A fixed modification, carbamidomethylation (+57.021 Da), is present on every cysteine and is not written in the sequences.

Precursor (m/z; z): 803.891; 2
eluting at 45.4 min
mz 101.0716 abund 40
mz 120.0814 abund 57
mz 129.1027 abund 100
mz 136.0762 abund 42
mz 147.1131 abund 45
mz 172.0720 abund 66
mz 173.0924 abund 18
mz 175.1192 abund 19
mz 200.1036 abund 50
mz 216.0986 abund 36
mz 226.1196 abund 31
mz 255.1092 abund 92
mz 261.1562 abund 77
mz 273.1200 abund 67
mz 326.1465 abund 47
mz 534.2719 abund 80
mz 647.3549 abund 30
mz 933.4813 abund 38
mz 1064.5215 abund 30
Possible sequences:
1. GNTAAQMSQALCLNK - 0.99
Chemical formula: C64H111N21O23S2
Bonds covered: 8 of 14
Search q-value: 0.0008
Species: Equus caballus
Measured neutral mass: 1605.767 Da
Stretches of unproven order: G1-N2, A4-Q6, S8-A10, C12-L13
Annotated peaks:
  129.10 y1-H2O
  255.11 b3-H2O
  534.27 y4
  261.16 y2
  273.12 b3
  172.07 b2
  200.10 int(AQ)
  326.15 b4-H2O
  147.11 y1
  101.07 immonium Q
  933.48 y8
  216.10 int(NT)
  647.35 y5
  1064.52 y9
  173.09 int(TA)

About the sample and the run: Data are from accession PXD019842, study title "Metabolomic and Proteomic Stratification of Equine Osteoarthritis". The sample was obtained from Equus caballus. Conditions of this sample: material: synovial fluid; extract: ProteoMiner depleted. For digestion, trypsin was used. Measured on Q Exactive.